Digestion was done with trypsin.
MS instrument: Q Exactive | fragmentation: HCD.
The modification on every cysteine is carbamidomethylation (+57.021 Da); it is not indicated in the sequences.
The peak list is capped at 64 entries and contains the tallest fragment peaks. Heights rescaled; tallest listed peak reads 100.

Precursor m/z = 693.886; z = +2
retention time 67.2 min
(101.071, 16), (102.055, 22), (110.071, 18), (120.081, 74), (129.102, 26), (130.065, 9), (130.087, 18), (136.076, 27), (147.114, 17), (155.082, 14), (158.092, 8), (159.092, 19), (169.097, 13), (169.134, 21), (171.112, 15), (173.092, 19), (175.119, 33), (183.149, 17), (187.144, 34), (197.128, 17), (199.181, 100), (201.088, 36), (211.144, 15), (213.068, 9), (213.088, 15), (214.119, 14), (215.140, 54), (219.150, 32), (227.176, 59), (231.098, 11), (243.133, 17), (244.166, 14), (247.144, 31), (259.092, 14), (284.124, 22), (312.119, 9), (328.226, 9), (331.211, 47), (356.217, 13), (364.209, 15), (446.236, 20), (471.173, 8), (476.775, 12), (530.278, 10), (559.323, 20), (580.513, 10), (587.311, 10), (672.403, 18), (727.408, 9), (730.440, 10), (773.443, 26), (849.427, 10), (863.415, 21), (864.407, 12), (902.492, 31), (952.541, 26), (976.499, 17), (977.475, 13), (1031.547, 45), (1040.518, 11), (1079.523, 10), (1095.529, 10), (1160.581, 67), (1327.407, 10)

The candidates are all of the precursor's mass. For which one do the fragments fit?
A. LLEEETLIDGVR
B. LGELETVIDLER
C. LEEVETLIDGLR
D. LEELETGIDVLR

A fits best.

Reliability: confident, 99%
Assigned peaks:
m/z 199.181: a2
m/z 1160.581: y10
m/z 227.176: b2
m/z 331.211: y3
m/z 1031.547: y9
m/z 175.119: y1
m/z 902.492: y8
m/z 773.443: y7
m/z 102.055: E immonium
m/z 446.236: y4
m/z 559.323: y5
m/z 672.403: y6
m/z 356.217: b3
m/z 328.226: a3
m/z 158.092: y1-NH3